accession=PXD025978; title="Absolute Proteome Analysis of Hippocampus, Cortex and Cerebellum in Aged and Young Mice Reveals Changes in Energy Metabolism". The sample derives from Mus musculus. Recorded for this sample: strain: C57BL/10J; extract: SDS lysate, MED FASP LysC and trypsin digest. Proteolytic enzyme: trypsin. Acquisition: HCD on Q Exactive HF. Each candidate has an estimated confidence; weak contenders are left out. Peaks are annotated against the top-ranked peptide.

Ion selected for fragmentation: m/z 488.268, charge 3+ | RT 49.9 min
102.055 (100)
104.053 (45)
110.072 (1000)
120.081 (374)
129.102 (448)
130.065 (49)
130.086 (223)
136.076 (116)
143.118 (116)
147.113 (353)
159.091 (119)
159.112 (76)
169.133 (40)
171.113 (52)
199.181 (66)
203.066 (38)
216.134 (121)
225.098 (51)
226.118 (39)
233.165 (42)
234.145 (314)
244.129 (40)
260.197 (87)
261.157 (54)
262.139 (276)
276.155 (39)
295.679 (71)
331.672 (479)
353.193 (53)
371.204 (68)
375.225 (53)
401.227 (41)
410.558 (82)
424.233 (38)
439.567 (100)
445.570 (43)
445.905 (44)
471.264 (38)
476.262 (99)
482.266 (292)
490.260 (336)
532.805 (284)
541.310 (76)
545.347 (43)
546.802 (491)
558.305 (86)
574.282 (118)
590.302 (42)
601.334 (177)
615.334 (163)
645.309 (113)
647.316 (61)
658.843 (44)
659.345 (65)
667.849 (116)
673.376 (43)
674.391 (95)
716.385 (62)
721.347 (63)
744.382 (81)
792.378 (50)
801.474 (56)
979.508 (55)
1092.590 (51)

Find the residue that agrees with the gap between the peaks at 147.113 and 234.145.
Gap of 87.032 observed, consistent with residue mass 87.032 for serine (S).

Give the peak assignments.
y1 +K at 147.113, y2 +S at 234.145, y3 +H at 371.204, y5 +GL at 541.310, y7 +FL at 801.474, b5 2+ at 331.672, b8 +FLG at 979.508, b8 2+ at 490.260, b9 +L at 1092.590, b9 2+ at 546.802, b10 2+ +H at 615.334, b11 2+ +S at 658.843, y1-H2O at 129.102, y1-NH3 at 130.086, y2-H2O at 216.134, y3-H2O at 353.193, b5-NH3 at 645.309, b6-NH3 at 792.378, prec-H2O 3+ at 482.266, LG-CO internal at 143.118, LG internal at 171.113, SD internal at 203.066, HS internal at 225.098, imm(H) at 110.072, imm(F) at 120.081, b11 2+ 13C at 659.345

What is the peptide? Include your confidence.
RRFSDFLGLHSK
Match confidence: 99%
Likely interfering peptide: NRTVSWFSPNEK (3+), giving y2 at 276.155, b4 at 471.264, y5 at 574.282, y6 at 721.347, b6 at 744.382